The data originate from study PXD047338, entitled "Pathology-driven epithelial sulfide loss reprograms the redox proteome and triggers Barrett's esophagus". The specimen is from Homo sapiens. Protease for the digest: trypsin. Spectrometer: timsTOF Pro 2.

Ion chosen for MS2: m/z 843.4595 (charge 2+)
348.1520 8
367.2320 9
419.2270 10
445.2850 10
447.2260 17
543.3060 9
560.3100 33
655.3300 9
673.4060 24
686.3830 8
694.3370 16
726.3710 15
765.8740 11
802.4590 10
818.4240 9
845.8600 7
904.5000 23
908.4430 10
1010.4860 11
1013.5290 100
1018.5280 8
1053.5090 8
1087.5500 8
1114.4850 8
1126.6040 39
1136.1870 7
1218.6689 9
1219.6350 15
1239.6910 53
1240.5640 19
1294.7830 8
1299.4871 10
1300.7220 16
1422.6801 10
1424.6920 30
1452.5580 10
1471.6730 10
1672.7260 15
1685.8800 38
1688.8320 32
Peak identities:
- 445.2850: y4
- 1239.6910: y11
- 348.1520: b3 +SM(ox)I
- 447.2260: b4 +V
- 560.3100: b5 +L
- 673.4060: b6 +L
- 1013.5290: b9 +PNE
- 1126.6040: b10 +I
Peptide matches:
  SM(ox)IVLLPNEIDGLQK | secure
Modified residues: oxidation on M2
Calculated mass: 1684.9070 Da
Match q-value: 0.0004
Observed mass: 1684.904 Da
Order taken from the database: S1-I3, P7-E9, G12-K15